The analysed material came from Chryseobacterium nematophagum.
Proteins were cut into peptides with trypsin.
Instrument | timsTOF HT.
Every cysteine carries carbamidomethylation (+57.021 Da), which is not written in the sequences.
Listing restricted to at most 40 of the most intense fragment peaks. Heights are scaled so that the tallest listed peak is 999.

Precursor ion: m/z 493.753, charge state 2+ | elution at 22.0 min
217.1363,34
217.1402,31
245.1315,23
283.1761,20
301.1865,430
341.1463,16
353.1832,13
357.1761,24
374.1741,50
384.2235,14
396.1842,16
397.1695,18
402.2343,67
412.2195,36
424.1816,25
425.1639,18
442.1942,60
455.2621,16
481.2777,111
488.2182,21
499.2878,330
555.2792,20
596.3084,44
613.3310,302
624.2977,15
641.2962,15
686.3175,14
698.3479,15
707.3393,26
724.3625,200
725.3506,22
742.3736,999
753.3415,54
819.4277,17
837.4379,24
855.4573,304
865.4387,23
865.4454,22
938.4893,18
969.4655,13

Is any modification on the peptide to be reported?
No, none.

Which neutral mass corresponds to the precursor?
Neutral mass: 985.491 Da; formula: (m/z − 1.00728) × 2.

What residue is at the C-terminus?
Lysine, symbol K.

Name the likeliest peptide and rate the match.
1. MIENPTPGK (confidence 99%)

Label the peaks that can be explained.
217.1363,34 a2
217.1402,31 ?
245.1315,23 b2
283.1761,20 y3-H2O
301.1865,430 y3
341.1463,16 int ENP
353.1832,13 int PTPG
357.1761,24 int IEN
374.1741,50 b3
384.2235,14 y4-H2O
396.1842,16 ?
397.1695,18 ?
402.2343,67 y4
412.2195,36 ?
424.1816,25 ?
425.1639,18 ?
442.1942,60 int ENPT
455.2621,16 ?
481.2777,111 y5-H2O
488.2182,21 b4
499.2878,330 y5
555.2792,20 ?
596.3084,44 y6-NH3
613.3310,302 y6
624.2977,15 ?
641.2962,15 ?
686.3175,14 b6
698.3479,15 ?
707.3393,26 ?
724.3625,200 y7-H2O
725.3506,22 y7-NH3
742.3736,999 y7
753.3415,54 ?
819.4277,17 ?
837.4379,24 ?
855.4573,304 y8
865.4387,23 ?
865.4454,22 ?
938.4893,18 ?
969.4655,13 ?

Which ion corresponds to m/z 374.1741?
m/z 374.1741 = b3; the first 3 residues (MIE), charge 1+.

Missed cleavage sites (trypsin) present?
No, none.

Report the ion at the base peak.
It is y7 at m/z 742.3736: the last 7 residues (ENPTPGK), charge 1+.